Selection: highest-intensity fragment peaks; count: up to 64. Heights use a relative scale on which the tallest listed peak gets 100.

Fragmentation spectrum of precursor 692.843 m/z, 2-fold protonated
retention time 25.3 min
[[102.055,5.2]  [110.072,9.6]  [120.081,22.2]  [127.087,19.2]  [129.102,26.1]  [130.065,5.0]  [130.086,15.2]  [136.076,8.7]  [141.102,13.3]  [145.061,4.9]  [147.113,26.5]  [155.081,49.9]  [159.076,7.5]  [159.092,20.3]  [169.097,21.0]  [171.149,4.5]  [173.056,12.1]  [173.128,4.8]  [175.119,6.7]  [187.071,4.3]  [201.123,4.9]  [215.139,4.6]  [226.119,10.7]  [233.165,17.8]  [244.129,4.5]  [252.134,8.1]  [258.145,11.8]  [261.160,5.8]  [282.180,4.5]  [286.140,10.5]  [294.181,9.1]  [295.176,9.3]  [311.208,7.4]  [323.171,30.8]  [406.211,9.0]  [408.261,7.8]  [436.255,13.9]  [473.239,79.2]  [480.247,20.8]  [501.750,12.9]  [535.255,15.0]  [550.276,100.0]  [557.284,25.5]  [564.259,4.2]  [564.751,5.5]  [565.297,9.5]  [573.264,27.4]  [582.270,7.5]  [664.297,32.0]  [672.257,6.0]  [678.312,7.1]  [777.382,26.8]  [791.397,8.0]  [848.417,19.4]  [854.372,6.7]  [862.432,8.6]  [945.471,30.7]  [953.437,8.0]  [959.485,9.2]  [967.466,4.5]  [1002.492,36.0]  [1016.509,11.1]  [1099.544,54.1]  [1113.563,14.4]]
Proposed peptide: DGIPGPAIEEC[Carbamidomethyl]VK (confidence 0.99)
Modified residues: carbamidomethylation on C11
Matched intensity: 68%
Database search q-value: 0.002
Source protein: Glycine reductase complex selenoprotein A (SAMN05660923_01179, A0A1H2ZZB5)
Protein positions: 17-29
Order not fixed by the main ion series: D1-G2, C11-V12
Marked peaks:
[[102.055,5.2][imm E]  [110.072,9.6][?]  [120.081,22.2][?]  [127.087,19.2][PG-CO internal]  [129.102,26.1][y1-H2O]  [130.065,5.0][?]  [130.086,15.2][y1-NH3]  [136.076,8.7][?]  [141.102,13.3][PA-CO internal]  [145.061,4.9][a2]  [147.113,26.5][y1]  [155.081,49.9][PG internal]  [159.076,7.5][?]  [159.092,20.3][?]  [169.097,21.0][PA internal]  [171.149,4.5][?]  [173.056,12.1][b2]  [173.128,4.8][?]  [175.119,6.7][?]  [187.071,4.3][?]  [201.123,4.9][?]  [215.139,4.6][?]  [226.119,10.7][GPA internal]  [233.165,17.8][?]  [244.129,4.5][?]  [252.134,8.1][PGP internal]  [258.145,11.8][a3]  [261.160,5.8][?]  [282.180,4.5][PAI internal]  [286.140,10.5][b3]  [294.181,9.1][?]  [295.176,9.3][?]  [311.208,7.4][?]  [323.171,30.8][PGPA internal]  [406.211,9.0][y3]  [408.261,7.8][?]  [436.255,13.9][PGPAI internal]  [473.239,79.2][y8^2]  [480.247,20.8][?]  [501.750,12.9][y9^2]  [535.255,15.0][y4]  [550.276,100.0][y10^2]  [557.284,25.5][?]  [564.259,4.2][?]  [564.751,5.5][?]  [565.297,9.5][PGPAIE internal]  [573.264,27.4][?]  [582.270,7.5][?]  [664.297,32.0][y5]  [672.257,6.0][?]  [678.312,7.1][?]  [777.382,26.8][y6]  [791.397,8.0][?]  [848.417,19.4][y7]  [854.372,6.7][?]  [862.432,8.6][?]  [945.471,30.7][y8]  [953.437,8.0][?]  [959.485,9.2][?]  [967.466,4.5][?]  [1002.492,36.0][y9]  [1016.509,11.1][?]  [1099.544,54.1][y10]  [1113.563,14.4][?]]

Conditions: Recorded for this sample: organism: SEM1b microbial consortium (Ruminiclostridium thermocellum, Coprothermobacter proteolyticus, Methanothermobacter thermautotrophicus and others); material: cells from culture; medium: spruce cellulose medium; time: 13 h. Proteins were subjected to digestion with trypsin. Run on Q Exactive, fragmented with HCD.